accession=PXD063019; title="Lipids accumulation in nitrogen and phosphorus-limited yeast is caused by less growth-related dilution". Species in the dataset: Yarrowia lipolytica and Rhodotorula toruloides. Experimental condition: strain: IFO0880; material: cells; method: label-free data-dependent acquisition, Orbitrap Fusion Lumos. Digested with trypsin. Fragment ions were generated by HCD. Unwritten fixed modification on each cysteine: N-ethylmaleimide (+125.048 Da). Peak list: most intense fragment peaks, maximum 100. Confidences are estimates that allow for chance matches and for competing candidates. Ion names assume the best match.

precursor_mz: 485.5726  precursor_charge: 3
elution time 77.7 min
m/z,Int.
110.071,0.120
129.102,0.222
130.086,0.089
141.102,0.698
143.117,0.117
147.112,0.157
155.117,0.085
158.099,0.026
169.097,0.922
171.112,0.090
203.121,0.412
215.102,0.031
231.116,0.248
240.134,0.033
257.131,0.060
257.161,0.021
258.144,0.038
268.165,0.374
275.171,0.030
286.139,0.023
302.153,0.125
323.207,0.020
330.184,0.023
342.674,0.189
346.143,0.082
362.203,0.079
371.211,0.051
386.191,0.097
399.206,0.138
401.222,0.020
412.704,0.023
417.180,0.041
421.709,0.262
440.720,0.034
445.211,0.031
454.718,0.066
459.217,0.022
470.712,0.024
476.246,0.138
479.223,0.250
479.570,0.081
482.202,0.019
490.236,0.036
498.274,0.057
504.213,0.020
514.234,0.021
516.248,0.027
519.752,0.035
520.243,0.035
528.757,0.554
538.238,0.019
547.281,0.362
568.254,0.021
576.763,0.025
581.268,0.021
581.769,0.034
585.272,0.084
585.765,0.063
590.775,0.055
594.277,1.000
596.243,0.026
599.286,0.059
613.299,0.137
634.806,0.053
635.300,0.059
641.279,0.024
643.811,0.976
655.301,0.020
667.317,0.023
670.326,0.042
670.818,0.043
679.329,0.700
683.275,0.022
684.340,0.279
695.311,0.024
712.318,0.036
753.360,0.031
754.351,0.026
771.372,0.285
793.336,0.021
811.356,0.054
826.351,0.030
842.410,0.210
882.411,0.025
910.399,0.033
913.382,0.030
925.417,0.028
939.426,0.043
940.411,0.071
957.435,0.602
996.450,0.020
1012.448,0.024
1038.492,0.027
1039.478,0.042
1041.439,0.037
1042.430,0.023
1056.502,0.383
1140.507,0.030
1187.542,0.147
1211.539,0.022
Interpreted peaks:
147.112	y1
275.171	y2
362.203	y3
476.246	y4
547.281	y5
342.674	y6++
386.191	y7++
842.410	y8
421.709	y8++
957.435	y9
479.223	y9++
1056.502	y10
528.757	y10++
1187.542	y11
594.277	y11++
643.811	y12++
679.329	y13++
169.097	b2
268.165	b3
399.206	b4
498.274	b5
613.299	b6
684.340	b7
771.372	b8
454.718	b9++
490.236	b10++
590.775	b12++
129.102	y1-H2O
130.086	y1-NH3
257.161	y2-H2O
258.144	y2-NH3
459.217	y4-NH3
667.317	y6-NH3
754.351	y7-NH3
412.704	y8-H2O++
939.426	y9-H2O
940.411	y9-NH3
470.712	y9-NH3++
1038.492	y10-H2O
1039.478	y10-NH3
519.752	y10-H2O++
520.243	y10-NH3++
585.272	y11-H2O++
585.765	y11-NH3++
634.806	y12-H2O++
635.300	y12-NH3++
670.326	y13-H2O++
670.818	y13-NH3++
753.360	b8-H2O
581.769	b12-H2O++
141.102	a2
371.211	a4
479.570	precursor-H2O+++
143.117	internal-AV-CO
171.112	internal-AV
203.121	internal-VM-CO
215.102	internal-VD
231.116	internal-VM
286.139	internal-VDA
302.153	internal-AVM
330.184	internal-VMV
346.143	internal-MVD
401.222	internal-AVMV
417.180	internal-MVDA
445.211	internal-VMVD
110.071	immonium H
Ranked matches:
- PAVMVDASHANSQK [0.99]
Modifications: none; Formula: C60H99N19O21S; Theoretical neutral mass: 1453.6984 Da; Precursor error: -1.6 ppm; Bonds covered: 13 of 13; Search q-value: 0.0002; Measured neutral mass: 1453.696 Da; Cleavage: one end was not made by the enzyme